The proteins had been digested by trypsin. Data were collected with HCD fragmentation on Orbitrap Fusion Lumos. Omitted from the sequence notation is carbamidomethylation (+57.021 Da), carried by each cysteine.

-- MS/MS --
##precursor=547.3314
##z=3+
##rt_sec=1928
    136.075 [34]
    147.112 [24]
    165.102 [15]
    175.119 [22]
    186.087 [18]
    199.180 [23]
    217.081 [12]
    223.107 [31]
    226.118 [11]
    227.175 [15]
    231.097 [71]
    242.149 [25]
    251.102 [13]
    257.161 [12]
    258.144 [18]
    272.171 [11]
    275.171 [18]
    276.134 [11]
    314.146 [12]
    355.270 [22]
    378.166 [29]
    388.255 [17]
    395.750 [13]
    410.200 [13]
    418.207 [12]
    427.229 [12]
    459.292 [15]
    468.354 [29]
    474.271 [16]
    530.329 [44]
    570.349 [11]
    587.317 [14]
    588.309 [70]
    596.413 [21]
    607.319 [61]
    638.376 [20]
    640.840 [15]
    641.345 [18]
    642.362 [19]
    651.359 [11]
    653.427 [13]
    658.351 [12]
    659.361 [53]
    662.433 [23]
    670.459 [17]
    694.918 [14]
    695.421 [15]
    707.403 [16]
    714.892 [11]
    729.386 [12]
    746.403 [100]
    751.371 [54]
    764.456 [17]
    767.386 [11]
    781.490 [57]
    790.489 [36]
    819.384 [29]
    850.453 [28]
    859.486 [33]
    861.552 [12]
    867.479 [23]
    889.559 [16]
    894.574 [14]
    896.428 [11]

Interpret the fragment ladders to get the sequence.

The neutral mass calculated from the precursor m/z 547.3314 and charge 3+ is 1638.972 Da.

Beginning at water plus a proton (19.018), read the y ions from the C-terminus:
y1 147.112: +128.094 = K
y2 275.171: +128.059 = Q
y3 388.255: +113.084 = L/I
y4 459.292: +71.037 = A
y5 530.329: +71.037 = A
y7 746.403: +216.074 = a mass that would fit D + T, or E + S
y8 859.486: +113.083 = L/I
MH+ minus the last y ion: 780.49 = residues left unassigned

With a proton (1.007) as the starting point, the b ladder from the N-terminus reads:
b(n) 355.270: +354.263 = residues left unassigned
b(n) 468.354: +113.084 = L/I
b(n) 596.413: +128.059 = Q
b(n) 653.427: +57.014 = G
b(n) 781.490: +128.063 = Q
b(n) 894.574: +113.084 = L/I

These singly charged ions give only part of the sequence: {354.263}LQGQL{216.074}AALQK. L stands for leucine or isoleucine, which have the same mass.

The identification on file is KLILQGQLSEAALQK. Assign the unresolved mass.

KLI accounts for the 354.263 gap (calc. 354.263).
SE accounts for the 216.074 gap (calc. 216.075).
The whole peptide comes to 1638.967 Da, against 1638.972 measured.

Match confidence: 99%
Peaks accounted for: 147.11 -> y1 | 257.16 -> y2-H2O | 258.14 -> y2-NH3 | 275.17 -> y2 | 314.15 -> QGQ internal | 355.27 -> b3 | 388.26 -> y3 | 427.23 -> LQGQ internal | 459.29 -> y4 | 468.35 -> b4 | 530.33 -> y5 | 596.41 -> b5 | 653.43 -> b6 | 746.40 -> y7 | 781.49 -> b7 | 859.49 -> y8 | 894.57 -> b8